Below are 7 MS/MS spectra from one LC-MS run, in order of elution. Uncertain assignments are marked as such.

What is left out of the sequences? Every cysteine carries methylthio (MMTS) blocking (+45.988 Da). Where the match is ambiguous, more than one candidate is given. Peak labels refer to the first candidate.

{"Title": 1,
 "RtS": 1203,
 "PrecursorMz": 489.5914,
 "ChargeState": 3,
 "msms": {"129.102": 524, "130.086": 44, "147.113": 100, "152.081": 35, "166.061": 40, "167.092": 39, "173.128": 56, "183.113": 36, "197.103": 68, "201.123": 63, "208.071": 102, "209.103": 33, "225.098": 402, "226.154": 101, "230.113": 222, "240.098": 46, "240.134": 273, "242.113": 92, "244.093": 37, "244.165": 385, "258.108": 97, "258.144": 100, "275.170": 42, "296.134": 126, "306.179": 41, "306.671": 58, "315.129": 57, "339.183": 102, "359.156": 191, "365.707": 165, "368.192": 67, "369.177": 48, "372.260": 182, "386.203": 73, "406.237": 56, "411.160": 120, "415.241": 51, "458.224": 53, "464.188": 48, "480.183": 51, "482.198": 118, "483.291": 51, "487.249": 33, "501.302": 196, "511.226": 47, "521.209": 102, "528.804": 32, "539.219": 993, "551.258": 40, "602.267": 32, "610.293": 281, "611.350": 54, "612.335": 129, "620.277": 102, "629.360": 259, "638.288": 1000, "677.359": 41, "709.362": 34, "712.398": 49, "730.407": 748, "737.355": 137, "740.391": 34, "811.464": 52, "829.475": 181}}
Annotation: y1 = 147.11 | y2 = 244.17 | y3 = 372.26 | y4 = 501.30 | y5 = 629.36 | y6 = 730.41 | y6²⁺ = 365.71 | y7 = 829.48 | y7²⁺ = 415.24 | y10²⁺ = 528.80 | b2 = 225.10 | b3 = 296.13 | b4 = 411.16 | b5 = 482.20 | b6 = 539.22 | b7 = 638.29 | b8 = 737.36 | b8²⁺ = 369.18 | y1-H2O = 129.10 | y1-NH3 = 130.09 | y2-H2O = 226.15 | y4-H2O = 483.29 | y5-H2O = 611.35 | y5-NH3 = 612.34 | y5-H2O²⁺ = 306.18 | y5-NH3²⁺ = 306.67 | y6-H2O = 712.40 | y7-H2O = 811.46 | y7-H2O²⁺ = 406.24 | b5-H2O = 464.19 | b6-H2O = 521.21 | b7-H2O = 620.28 | a2 = 197.10 | a6 = 511.23 | a7 = 610.29 | a8 = 709.36 | int VT-CO = 173.13 | int VT-H2O = 183.11 | int VT = 201.12 | int HA = 209.10 | int TQ = 230.11 | int QE-H2O = 240.10 | int EK-H2O = 240.13 | int DAG = 244.09 | int QE = 258.11 | int EK = 258.14 | int ADAG = 315.13 | int TQE = 359.16 | int QEK-H2O = 368.19 | int QEK = 386.20 | int VTQE = 458.22 | int TQEK = 487.25
ID: SHADAGVVTQEKPK [99%]
Formula: C62H103N19O22
Measured neutral mass: 1465.752 Da

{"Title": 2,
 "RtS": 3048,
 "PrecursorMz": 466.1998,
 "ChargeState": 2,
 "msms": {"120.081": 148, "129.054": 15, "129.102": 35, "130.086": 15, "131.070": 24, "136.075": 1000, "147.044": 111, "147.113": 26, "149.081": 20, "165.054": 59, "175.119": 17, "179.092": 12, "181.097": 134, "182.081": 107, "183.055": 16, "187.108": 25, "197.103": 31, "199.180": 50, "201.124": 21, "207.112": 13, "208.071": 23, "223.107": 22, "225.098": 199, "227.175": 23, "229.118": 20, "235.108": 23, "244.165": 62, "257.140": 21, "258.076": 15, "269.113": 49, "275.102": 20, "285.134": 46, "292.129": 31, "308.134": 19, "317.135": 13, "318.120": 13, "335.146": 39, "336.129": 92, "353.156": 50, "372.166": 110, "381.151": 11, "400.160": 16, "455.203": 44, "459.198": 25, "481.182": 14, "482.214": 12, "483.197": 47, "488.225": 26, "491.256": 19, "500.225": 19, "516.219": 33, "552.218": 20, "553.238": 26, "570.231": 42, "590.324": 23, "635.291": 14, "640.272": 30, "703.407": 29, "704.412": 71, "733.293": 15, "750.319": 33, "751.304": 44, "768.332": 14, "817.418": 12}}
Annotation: y1 = 182.08 | y2 = 269.11 | y4 = 553.24 | y5 = 640.27 | y6 = 768.33 | b2 = 292.13 | b4 = 516.22 | b6 = 750.32 | y6-NH3 = 751.30 | b2-NH3 = 275.10 | b6-NH3 = 733.29 | a4 = 488.23 | int SH-CO = 197.10 | int FS-CO = 207.11 | int SH = 225.10 | int FS = 235.11 | int HF-CO = 257.14 | int HF = 285.13 | int QSH-H2O = 335.15 | int QSH = 353.16 | int SHF = 372.17 | int SHFS = 459.20 | int QSHF = 500.23 | Imm-F = 120.08 | Imm-Y = 136.08
ID: YQSHFSY [90%]
Formula: C44H54N10O13
Measured neutral mass: 930.385 Da

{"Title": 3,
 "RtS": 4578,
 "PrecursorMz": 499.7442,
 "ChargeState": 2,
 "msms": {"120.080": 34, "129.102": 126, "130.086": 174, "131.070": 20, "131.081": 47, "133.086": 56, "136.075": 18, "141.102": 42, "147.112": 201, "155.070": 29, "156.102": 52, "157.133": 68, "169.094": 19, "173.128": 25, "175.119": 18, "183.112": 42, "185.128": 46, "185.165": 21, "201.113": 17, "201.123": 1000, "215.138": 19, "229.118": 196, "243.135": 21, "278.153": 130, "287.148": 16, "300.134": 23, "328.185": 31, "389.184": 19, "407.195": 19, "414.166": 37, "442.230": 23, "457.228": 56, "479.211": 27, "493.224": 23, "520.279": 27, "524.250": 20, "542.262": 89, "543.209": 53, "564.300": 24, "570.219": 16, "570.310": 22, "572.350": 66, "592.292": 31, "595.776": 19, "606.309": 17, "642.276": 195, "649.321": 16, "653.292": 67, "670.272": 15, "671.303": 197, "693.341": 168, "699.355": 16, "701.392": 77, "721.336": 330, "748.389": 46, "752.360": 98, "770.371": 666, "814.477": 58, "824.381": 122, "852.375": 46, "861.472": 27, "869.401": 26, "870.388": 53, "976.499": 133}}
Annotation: y1 = 147.11 | y2 = 278.15 | y4 = 542.26 | y5 = 671.30 | y6 = 770.37 | y7²⁺ = 442.23 | b2 = 229.12 | b3 = 328.19 | b4 = 457.23 | b5 = 570.31 | b6 = 721.34 | b7 = 852.38 | y1-H2O = 129.10 | y1-NH3 = 130.09 | y4-H2O = 524.25 | y5-H2O = 653.29 | y6-H2O = 752.36 | a2 = 201.12 | a6 = 693.34 | a7 = 824.38 | int EL-CO = 215.14 | int EL = 243.14 | int VELE(+21.98) = 493.22
ID: DIVELEMK with a sodium ion in place of a proton (+21.982 Da); the site is not settled [90%]
Measured neutral mass: 997.474 Da

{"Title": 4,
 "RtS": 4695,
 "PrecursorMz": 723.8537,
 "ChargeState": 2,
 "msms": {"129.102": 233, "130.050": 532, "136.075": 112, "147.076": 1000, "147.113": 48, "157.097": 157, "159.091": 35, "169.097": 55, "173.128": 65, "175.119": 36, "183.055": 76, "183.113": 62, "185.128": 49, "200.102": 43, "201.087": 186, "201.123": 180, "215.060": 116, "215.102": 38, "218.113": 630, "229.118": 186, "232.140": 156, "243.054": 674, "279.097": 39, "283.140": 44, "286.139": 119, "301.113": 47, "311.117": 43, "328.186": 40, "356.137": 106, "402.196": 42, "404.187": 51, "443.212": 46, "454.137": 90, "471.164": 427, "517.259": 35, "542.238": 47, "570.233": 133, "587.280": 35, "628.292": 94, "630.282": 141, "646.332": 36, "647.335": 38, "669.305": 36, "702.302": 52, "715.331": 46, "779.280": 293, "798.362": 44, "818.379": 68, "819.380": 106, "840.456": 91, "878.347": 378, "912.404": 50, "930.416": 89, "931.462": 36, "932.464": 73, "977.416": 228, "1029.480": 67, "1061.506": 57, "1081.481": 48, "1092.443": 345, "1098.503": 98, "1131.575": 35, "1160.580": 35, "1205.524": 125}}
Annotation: y1 = 147.11 | y6 = 646.33 | y8 = 818.38 | y9 = 931.46 | b2 = 157.10 | b3 = 286.14 | a2 = 129.10 | Imm-W = 159.09 | y6+i = 647.34 | y8+i = 819.38 | y9+i = 932.46
ID: GVEVELGDGAANWK at M+2 [40%]; alternatively something unlisted [60%]
Measured neutral mass: 1445.693 Da (M+2 peak)

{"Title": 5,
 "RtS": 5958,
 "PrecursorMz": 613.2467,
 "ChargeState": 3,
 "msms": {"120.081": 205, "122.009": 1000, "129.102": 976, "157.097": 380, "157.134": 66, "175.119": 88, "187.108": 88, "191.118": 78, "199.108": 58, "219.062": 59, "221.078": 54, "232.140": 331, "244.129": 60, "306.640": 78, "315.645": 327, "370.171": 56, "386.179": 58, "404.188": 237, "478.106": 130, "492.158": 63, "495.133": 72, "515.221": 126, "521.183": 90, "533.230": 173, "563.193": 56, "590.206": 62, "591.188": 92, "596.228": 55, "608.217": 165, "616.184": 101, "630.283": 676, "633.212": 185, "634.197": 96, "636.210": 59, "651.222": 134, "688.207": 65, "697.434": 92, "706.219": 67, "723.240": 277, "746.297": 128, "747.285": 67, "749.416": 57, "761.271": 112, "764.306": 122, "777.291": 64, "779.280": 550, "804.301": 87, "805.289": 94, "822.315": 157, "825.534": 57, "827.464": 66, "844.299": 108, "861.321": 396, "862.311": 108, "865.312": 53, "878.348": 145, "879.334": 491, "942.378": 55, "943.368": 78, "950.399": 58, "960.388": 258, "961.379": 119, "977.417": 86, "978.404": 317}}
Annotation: nothing assigned
ID: no confident match
Measured neutral mass: 1836.718 Da

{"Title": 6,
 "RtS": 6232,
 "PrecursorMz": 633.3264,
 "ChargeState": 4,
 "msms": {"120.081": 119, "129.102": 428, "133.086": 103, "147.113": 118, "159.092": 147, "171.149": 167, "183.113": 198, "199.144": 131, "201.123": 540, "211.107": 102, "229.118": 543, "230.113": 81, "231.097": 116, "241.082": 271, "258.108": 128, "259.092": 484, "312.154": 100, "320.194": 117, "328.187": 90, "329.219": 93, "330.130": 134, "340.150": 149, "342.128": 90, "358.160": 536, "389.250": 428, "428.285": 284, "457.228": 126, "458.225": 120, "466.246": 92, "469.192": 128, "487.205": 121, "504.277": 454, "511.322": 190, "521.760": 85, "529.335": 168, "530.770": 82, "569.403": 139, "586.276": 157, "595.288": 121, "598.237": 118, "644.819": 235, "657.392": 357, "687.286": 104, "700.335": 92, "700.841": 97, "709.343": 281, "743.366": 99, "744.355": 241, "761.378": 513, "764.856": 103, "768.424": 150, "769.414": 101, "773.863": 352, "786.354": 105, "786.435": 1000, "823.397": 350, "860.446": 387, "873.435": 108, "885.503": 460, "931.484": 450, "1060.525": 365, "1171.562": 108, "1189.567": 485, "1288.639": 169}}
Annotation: y1 = 147.11 | y4 = 389.25 | y5 = 504.28 | y7 = 761.38 | y8 = 860.45 | y9 = 931.48 | y9²⁺ = 466.25 | y10 = 1060.53 | y10²⁺ = 530.77 | y11 = 1189.57 | y11²⁺ = 595.29 | y12 = 1288.64 | y12²⁺ = 644.82 | y13²⁺ = 709.34 | y14²⁺ = 773.86 | y15²⁺ = 823.40 | b3 = 329.22 | b4 = 428.29 | b5 = 529.34 | b6 = 657.39 | b7 = 786.44 | b8 = 885.50 | y1-H2O = 129.10 | y7-H2O = 743.37 | y7-NH3 = 744.36 | y10-H2O²⁺ = 521.76 | y11-H2O = 1171.56 | y13-H2O²⁺ = 700.34 | y14-H2O²⁺ = 764.86 | b5-H2O = 511.32 | b6-H2O²⁺ = 320.19 | b7-H2O = 768.42 | b7-NH3 = 769.41 | int VV-CO = 171.15 | int TV-H2O = 183.11 | int VV = 199.14 | int TV = 201.12 | int EV-H2O = 211.11 | int EV = 229.12 | int TQ = 230.11 | int EE-CO = 231.10 | int EE-H2O = 241.08 | int QE = 258.11 | int EE = 259.09 | int EVV = 328.19 | int EEA = 330.13 | int VEE-H2O = 340.15 | int VEE = 358.16 | int EVVE = 457.23 | int VTQE = 458.23 | int EEVE = 487.21 | y13-H2O²⁺+i = 700.84
ID: KTVVTQEVVEEVEEAVQEN(+0.98)GGKK [99%]
Formula: C107H180N28O42
Measured neutral mass: 2529.276 Da

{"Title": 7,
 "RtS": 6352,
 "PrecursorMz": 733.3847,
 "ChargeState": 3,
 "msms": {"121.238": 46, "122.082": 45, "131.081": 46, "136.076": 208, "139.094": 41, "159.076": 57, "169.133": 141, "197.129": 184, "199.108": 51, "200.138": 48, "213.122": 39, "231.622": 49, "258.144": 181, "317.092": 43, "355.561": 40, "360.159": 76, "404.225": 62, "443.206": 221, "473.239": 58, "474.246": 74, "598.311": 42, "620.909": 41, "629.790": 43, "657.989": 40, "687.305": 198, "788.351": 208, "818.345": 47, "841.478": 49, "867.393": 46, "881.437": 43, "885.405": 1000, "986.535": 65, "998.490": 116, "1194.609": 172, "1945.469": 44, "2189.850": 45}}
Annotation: y4 = 404.23 | y7 = 687.31 | y8 = 788.35 | y9 = 885.41 | y9²⁺ = 443.21 | y10 = 998.49 | y12 = 1194.61 | b2 = 159.08 | b3 = 258.14 | b9 = 841.48 | y9-H2O = 867.39 | b10-H2O = 986.54 | a2 = 131.08 | int PV-CO = 169.13 | int PV = 197.13 | int PT = 199.11 | Imm-Y = 136.08
ID: SAVLNSLVGYPVLPTGEN(-17.03)GATR [40%]; alternatively something unlisted [60%]
Measured neutral mass: 2197.132 Da

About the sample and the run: Sample from Marchantia polymorpha. The protease here was trypsin. The measurements used Orbitrap Exploris 480 as the mass spectrometer and HCD for fragmentation.